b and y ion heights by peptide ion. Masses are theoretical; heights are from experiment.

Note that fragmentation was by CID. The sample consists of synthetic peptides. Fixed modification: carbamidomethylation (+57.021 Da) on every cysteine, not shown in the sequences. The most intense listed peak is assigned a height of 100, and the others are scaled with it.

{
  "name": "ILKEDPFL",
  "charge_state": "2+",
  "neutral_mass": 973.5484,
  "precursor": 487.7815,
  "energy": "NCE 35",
  "peak_list": {"227.175": [29, "b2"],"279.170": [8, "y2"],"348.700": [4, "b6^2+"],"355.270": [3, "b3"],"376.223": [23, "y3"],"422.234": [62, "b7^2+"],"431.239": [3, "y7^2+"],"599.340": [21, "b5"],"620.293": [2, "y5"],"696.393": [12, "b6"],"748.388": [100, "y6"],"843.461": [41, "b7"],"861.472": [15, "y7"]}
}

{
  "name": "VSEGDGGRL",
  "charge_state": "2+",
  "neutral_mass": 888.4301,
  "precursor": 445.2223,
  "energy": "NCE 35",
  "peak_list": {"132.102": [4, "y1"],"187.108": [36, "b2"],"287.651": [1, "y6^2+"],"288.203": [4, "y2"],"316.150": [8, "b3"],"345.224": [12, "y3"],"352.172": [20, "y7^2+"],"373.172": [9, "b4"],"379.675": [16, "b8^2+"],"395.688": [21, "y8^2+"],"402.246": [44, "y4"],"488.199": [18, "b5"],"517.273": [28, "y5"],"545.220": [4, "b6"],"574.294": [77, "y6"],"602.242": [4, "b7"],"703.337": [100, "y7"],"758.343": [3, "b8"],"790.369": [24, "y8"]}
}

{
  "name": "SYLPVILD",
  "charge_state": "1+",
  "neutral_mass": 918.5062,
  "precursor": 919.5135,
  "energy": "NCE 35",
  "peak_list": {"364.187": [1, "b3"],"459.281": [2, "y4"],"461.239": [3, "b4"],"556.334": [83, "y5"],"560.308": [22, "b5"],"669.418": [15, "y6"],"673.392": [97, "b6"],"786.476": [100, "b7"]}
}

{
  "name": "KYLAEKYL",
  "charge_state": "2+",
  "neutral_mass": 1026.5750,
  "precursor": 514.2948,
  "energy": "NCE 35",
  "peak_list": {"292.166": [15, "b2"],"295.165": [43, "y2"],"312.174": [3, "y5^2+"],"368.716": [1, "y6^2+"],"405.250": [16, "b3"],"423.260": [18, "y3"],"448.747": [100, "b7^2+"],"450.247": [7, "y7^2+"],"476.287": [14, "b4"],"552.303": [12, "y4"],"605.329": [41, "b5"],"623.340": [31, "y5"],"733.424": [66, "b6"],"736.424": [58, "y6"],"896.488": [12, "b7"],"899.487": [82, "y7"]}
}

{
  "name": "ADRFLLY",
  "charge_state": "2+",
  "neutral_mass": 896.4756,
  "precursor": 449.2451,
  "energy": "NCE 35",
  "peak_list": {"182.081": [48, "y1"],"295.165": [21, "y2"],"343.172": [2, "b3"],"358.708": [11, "b6^2+"],"490.241": [2, "b4"],"603.325": [27, "b5"],"711.419": [2, "y5"],"716.409": [100, "b6"]}
}

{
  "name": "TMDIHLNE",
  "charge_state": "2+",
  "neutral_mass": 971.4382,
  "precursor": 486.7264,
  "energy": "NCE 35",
  "peak_list": {"148.060": [4, "y1"],"233.095": [27, "b2"],"262.103": [4, "y2"],"348.122": [10, "b3"],"356.178": [3, "b6^2+"],"370.682": [2, "y6^2+"],"375.187": [3, "y3"],"413.200": [9, "b7^2+"],"436.203": [5, "y7^2+"],"461.206": [4, "b4"],"512.246": [8, "y4"],"598.265": [4, "b5"],"625.330": [10, "y5"],"711.349": [7, "b6"],"740.357": [100, "y6"],"825.392": [17, "b7"],"871.398": [3, "y7"]}
}

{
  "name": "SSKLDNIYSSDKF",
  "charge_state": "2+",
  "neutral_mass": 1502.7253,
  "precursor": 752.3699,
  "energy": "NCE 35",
  "peak_list": {"294.181": [29, "y2"],"303.166": [8, "b3"],"409.208": [10, "y3"],"416.250": [28, "b4"],"461.237": [2, "b8^2+"],"496.240": [24, "y4"],"504.753": [1, "b9^2+"],"531.277": [51, "b5"],"544.748": [4, "y9^2+"],"548.269": [5, "b10^2+"],"583.272": [73, "y5"],"601.290": [2, "y10^2+"],"605.783": [9, "b11^2+"],"645.320": [20, "b6"],"665.338": [100, "y11^2+"],"669.830": [33, "b12^2+"],"708.854": [15, "y12^2+"],"746.336": [27, "y6"],"758.404": [23, "b7"],"859.420": [27, "y7"],"921.468": [62, "b8"],"973.463": [74, "y8"],"1008.500": [24, "b9"],"1088.490": [99, "y9"],"1095.532": [16, "b10"],"1201.573": [82, "y10"],"1210.559": [91, "b11"],"1329.668": [4, "y11"],"1338.654": [5, "b12"]}
}

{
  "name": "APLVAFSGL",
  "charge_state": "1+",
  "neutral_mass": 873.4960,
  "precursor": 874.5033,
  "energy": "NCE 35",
  "peak_list": {"276.155": [2, "y3"],"282.181": [5, "b3"],"381.250": [27, "b4"],"423.224": [6, "y4"],"452.287": [38, "b5"],"494.261": [15, "y5"],"593.329": [23, "y6"],"599.355": [100, "b6"],"686.387": [54, "b7"],"706.413": [6, "y7"],"743.409": [54, "b8"],"803.466": [5, "y8"]}
}

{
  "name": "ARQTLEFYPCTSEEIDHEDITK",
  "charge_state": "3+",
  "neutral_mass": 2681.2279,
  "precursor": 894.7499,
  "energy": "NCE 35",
  "peak_list": {"303.161": [1, "y5^2+"],"361.245": [6, "y3"],"371.690": [4, "y6^2+"],"429.204": [3, "y7^2+"],"457.252": [1, "b4"],"476.271": [6, "y4"],"485.746": [6, "y8^2+"],"505.259": [4, "b8^2+"],"550.267": [3, "y9^2+"],"553.785": [3, "b9^2+"],"570.336": [6, "b5"],"605.314": [10, "y5"],"614.788": [7, "y10^2+"],"633.800": [6, "b10^2+"],"658.304": [7, "y11^2+"],"684.324": [6, "b11^2+"],"699.378": [19, "b6"],"708.828": [13, "y12^2+"],"727.840": [4, "b12^2+"],"742.373": [16, "y6"],"788.843": [7, "y13^2+"],"792.362": [4, "b13^2+"],"837.370": [79, "y14^2+"],"846.447": [40, "b7"],"856.883": [10, "b14^2+"],"857.400": [31, "y7"],"913.425": [1, "b15^2+"],"918.901": [7, "y15^2+"],"970.484": [16, "y8"],"992.436": [6, "y16^2+"],"1009.510": [100, "b8"],"1039.468": [9, "b17^2+"],"1056.957": [4, "y17^2+"],"1099.527": [16, "y9"],"1103.989": [18, "b18^2+"],"1106.563": [4, "b9"],"1113.499": [4, "y18^2+"],"1161.503": [51, "b19^2+"],"1164.023": [3, "y19^2+"],"1218.045": [13, "b20^2+"],"1228.052": [4, "y20^2+"],"1228.569": [7, "y10"],"1266.594": [9, "b10"],"1268.568": [16, "b21^2+"],"1315.601": [12, "y11"],"1367.641": [3, "b11"],"1416.649": [10, "y12"],"1576.680": [3, "y13"],"1583.716": [1, "b13"],"1673.732": [15, "y14"],"1940.870": [4, "b16"]}
}

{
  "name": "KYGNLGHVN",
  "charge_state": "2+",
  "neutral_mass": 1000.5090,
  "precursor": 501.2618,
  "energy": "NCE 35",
  "peak_list": {"232.129": [5, "y2"],"292.166": [3, "b2"],"355.683": [1, "y7^2+"],"369.188": [5, "y3"],"385.701": [71, "b7^2+"],"426.210": [21, "y4"],"435.235": [100, "b8^2+"],"437.214": [3, "y8^2+"],"463.230": [2, "b4"],"539.294": [4, "y5"],"576.314": [6, "b5"],"633.336": [5, "b6"],"653.337": [1, "y6"],"710.358": [14, "y7"],"770.394": [33, "b7"],"869.463": [2, "b8"],"873.421": [33, "y8"]}
}

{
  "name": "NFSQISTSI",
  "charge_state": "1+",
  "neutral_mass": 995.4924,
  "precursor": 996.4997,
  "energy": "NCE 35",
  "peak_list": {"477.209": [6, "b4"],"520.298": [7, "y5"],"590.293": [50, "b5"],"648.356": [9, "y6"],"677.325": [16, "b6"],"735.388": [15, "y7"],"778.373": [37, "b7"],"865.405": [100, "b8"],"882.457": [3, "y8"]}
}

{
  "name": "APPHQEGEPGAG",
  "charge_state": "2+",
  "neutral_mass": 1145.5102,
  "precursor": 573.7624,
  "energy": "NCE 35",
  "peak_list": {"204.098": [1, "y3"],"301.151": [54, "y4"],"403.209": [3, "b4"],"472.217": [6, "b9^2+"],"487.215": [5, "y6"],"500.728": [38, "b10^2+"],"531.267": [5, "b5"],"536.246": [78, "b11^2+"],"538.244": [5, "y11^2+"],"616.257": [3, "y7"],"660.310": [7, "b6"],"717.331": [3, "b7"],"744.316": [2, "y8"],"846.374": [100, "b8"],"978.428": [6, "y10"],"1000.448": [3, "b10"]}
}

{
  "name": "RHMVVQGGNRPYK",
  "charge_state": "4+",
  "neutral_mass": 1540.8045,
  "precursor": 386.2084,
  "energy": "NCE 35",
  "peak_list": {"147.113": [5, "y1"],"175.430": [2, "b4^3+"],"204.118": [3, "y3^2+"],"213.108": [9, "b3^2+"],"262.642": [23, "b4^2+"],"294.167": [22, "b2"],"307.163": [4, "y8^3+"],"312.176": [13, "b5^2+"],"339.190": [1, "y5^2+"],"340.186": [9, "y9^3+"],"367.701": [12, "y6^2+"],"373.209": [4, "y10^3+"],"376.205": [14, "b6^2+"],"379.202": [7, "b10^3+"],"396.212": [21, "y7^2+"],"404.716": [3, "b7^2+"],"407.229": [3, "y3"],"411.552": [2, "b11^3+"],"416.889": [10, "y11^3+"],"425.208": [26, "b3"],"433.227": [1, "b8^2+"],"460.241": [31, "y8^2+"],"462.575": [1, "y12^3+"],"465.907": [4, "b12^3+"],"509.775": [100, "y9^2+"],"524.276": [28, "b4"],"559.309": [24, "y10^2+"],"568.299": [2, "b10^2+"],"623.345": [8, "b5"],"624.830": [6, "y11^2+"],"791.416": [4, "y7"]}
}

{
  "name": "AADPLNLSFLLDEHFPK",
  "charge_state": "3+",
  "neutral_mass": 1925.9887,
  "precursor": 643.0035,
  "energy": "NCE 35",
  "peak_list": {"258.108": [6, "b3"],"616.819": [1, "y10^2+"],"673.361": [2, "y11^2+"],"730.383": [3, "y12^2+"],"786.925": [4, "y13^2+"],"835.451": [100, "y14^2+"],"892.965": [53, "y15^2+"],"928.483": [6, "y16^2+"],"929.473": [2, "b9"]}
}